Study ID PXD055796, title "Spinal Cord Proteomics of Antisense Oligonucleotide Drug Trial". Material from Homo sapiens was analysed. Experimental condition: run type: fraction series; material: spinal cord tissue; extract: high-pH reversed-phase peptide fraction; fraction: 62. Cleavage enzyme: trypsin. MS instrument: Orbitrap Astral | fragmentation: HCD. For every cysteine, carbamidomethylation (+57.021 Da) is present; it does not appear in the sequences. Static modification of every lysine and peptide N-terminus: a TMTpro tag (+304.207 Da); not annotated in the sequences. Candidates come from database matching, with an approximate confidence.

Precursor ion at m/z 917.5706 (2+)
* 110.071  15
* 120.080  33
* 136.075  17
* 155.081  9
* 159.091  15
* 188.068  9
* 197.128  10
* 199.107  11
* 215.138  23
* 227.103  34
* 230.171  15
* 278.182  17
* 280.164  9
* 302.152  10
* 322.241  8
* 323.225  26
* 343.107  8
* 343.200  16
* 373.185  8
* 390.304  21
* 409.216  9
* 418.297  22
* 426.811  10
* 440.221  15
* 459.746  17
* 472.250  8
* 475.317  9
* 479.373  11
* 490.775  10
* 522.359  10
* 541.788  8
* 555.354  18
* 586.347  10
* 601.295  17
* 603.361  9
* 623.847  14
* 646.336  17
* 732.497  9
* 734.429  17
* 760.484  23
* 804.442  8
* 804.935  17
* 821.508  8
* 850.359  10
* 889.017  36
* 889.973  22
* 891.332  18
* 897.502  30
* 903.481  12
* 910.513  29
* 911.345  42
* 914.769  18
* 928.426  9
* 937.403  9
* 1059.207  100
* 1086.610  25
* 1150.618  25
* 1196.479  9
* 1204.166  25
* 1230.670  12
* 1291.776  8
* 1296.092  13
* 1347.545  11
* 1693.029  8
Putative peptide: LTQLYYLLAK, strong, 90%
PTMs: only the fixed ones | Matched intensity: 12% | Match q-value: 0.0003 | Organism: Homo sapiens | Observed mass: 1833.127 Da | Order not shown by the fragments: T2-L4, A9-K10
Fragment matches: 522.36 [y2], 418.30 [b1], 760.48 [b4], 1086.61 [b6], 390.30 [a1], 732.50 [a4], 136.08 [imm. Y]